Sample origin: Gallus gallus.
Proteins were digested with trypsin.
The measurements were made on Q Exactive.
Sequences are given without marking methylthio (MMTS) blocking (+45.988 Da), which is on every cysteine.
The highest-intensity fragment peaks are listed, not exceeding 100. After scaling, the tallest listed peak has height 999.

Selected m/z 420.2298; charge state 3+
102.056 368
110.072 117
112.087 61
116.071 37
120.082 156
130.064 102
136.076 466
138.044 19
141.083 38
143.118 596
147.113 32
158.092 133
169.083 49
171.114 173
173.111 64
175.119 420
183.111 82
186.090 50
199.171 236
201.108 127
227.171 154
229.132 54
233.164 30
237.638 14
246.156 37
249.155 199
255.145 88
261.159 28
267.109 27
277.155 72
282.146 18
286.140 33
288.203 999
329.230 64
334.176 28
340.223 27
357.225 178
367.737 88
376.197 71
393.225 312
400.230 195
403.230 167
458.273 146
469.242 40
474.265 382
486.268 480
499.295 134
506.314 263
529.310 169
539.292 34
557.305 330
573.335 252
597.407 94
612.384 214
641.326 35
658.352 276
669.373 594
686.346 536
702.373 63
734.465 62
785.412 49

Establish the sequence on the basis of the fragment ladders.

Precursor m/z = 420.2298, charge = 3+, neutral mass = 1257.668 Da.

y series, read from the C-terminus, beginning at water plus a proton (19.018):
y1 175.119: +156.101 = R
y2 288.203: +113.084 = L/I
y3 403.230: +115.027 = D
y4 474.265: +71.035 = A
y5 573.335: +99.070 = V
y6 702.373: +129.038 = E
Delta (MH+ - last y): 556.30 = a gap, not read here

For the b series, read from the N-terminus and start from a proton (1.007):
b? 357.225: +356.218 = a gap, not read here
b? 486.268: +129.043 = E
b? 557.305: +71.037 = A
b? 686.346: +129.041 = E
b? 785.412: +99.066 = V

These singly charged ions give only part of the sequence: <356.218>EAEVADLR. Leu and Ile weigh the same, so both are written L.

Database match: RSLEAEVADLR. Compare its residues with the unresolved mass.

Gap 356.218 -> RSL (356.217)
Peptide mass: 1257.668 Da (calculated).

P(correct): 99%
Ions assigned:
* 102.056 = imm(E)
* 112.087 = imm(R-NH3)
* 158.092 = y1-NH3
* 175.119 = y1
* 237.638 = y4(2+)
* 286.140 = VAD internal
* 288.203 = y2
* 329.230 = a3
* 357.225 = b3
* 403.230 = y3
* 458.273 = a4
* 469.242 = b4-NH3
* 474.265 = y4
* 486.268 = b4
* 529.310 = a5
* 539.292 = b5-H2O
* 557.305 = b5
* 573.335 = y5
* 658.352 = a6
* 686.346 = b6
* 702.373 = y6
* 785.412 = b7